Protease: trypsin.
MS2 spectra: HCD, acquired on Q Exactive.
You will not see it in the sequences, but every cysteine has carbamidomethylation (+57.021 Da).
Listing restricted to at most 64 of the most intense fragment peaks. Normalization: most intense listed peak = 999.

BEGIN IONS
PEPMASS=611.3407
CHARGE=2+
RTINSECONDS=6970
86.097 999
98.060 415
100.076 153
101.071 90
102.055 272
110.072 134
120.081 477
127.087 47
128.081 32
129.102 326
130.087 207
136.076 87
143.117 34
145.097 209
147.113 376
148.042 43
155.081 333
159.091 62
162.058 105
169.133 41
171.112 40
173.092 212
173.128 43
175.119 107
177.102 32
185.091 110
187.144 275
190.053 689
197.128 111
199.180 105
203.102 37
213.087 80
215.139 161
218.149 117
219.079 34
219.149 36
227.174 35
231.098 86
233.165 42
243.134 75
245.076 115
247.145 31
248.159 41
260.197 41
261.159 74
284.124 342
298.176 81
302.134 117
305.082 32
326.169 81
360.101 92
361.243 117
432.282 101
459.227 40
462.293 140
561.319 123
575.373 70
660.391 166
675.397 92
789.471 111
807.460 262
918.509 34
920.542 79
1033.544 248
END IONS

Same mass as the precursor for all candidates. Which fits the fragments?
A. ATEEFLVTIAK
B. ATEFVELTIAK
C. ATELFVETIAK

Option C. Compare the matched b and y ions: 6 for A, 6 for B and 9 for C.

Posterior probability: 0.99
Annotated peaks:
m/z 86.10: L/I immonium
m/z 102.06: E immonium
m/z 120.08: F immonium
m/z 129.10: y1-H2O+
m/z 130.09: y1-NH3+
m/z 145.10: a2+
m/z 147.11: y1+
m/z 155.08: b2-H2O+
m/z 173.09: b2+
m/z 187.14: TI-CO internal
m/z 197.13: TI-H2O internal
m/z 203.10: TE-CO internal
m/z 213.09: TE-H2O internal
m/z 215.14: TI internal
m/z 218.15: y2+
m/z 219.15: FV-CO internal
m/z 231.10: TE internal
m/z 233.17: LF-CO internal
m/z 243.13: EL internal
m/z 247.15: FV internal
m/z 261.16: LF internal
m/z 284.12: b3-H2O+
m/z 302.13: b3+
m/z 432.28: y4+
m/z 561.32: y5+
m/z 660.39: y6+
m/z 807.46: y7+
m/z 920.54: y8+